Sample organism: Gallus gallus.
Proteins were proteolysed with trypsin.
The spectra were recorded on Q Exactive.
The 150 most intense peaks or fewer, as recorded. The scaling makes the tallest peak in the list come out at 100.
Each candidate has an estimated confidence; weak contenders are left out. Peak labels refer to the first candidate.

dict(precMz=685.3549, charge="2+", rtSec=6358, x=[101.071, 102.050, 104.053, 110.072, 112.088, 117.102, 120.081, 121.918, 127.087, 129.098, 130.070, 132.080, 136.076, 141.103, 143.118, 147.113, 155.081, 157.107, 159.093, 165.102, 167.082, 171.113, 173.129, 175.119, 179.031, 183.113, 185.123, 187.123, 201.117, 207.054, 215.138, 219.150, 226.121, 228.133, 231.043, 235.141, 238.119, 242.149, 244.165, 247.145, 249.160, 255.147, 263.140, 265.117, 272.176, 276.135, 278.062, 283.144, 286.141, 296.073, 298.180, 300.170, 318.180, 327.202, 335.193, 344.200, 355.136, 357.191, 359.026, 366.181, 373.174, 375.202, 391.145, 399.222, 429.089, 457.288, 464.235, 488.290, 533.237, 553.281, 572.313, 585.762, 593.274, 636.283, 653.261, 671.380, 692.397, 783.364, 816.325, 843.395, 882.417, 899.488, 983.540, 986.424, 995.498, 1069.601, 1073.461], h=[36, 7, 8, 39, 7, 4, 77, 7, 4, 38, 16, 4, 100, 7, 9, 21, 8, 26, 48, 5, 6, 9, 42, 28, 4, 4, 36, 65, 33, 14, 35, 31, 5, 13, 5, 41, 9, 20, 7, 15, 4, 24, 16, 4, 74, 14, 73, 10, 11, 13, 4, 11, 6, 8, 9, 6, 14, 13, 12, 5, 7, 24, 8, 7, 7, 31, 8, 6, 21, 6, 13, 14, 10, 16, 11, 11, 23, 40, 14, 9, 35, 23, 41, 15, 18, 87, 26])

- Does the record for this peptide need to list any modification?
  Negative.

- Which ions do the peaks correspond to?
  147.113: y1 +K, 335.193: y3 +ST, 464.235: y4 +E, 636.283: y6 +GD, 882.417: y8 +VF, 995.498: y9 +I, 247.145: b2 +VF, 375.202: b3 +Q, 488.290: b4 +I, 553.281: y10-H2O^2+, 357.191: b3-H2O, 219.150: a2, 101.071: immonium Q, 120.081: immonium F

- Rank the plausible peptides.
  VFQIVFGDESTK
Est. probability: 99%

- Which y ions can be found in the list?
  y1, y3, y4, y6, y8 and y9.

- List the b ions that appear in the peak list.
  b2, b3 and b4.

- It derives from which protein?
  Matrix AAA peptidase interacting protein 1 (MAIP1, A0A8V0ZXE8), residues 202 to 213.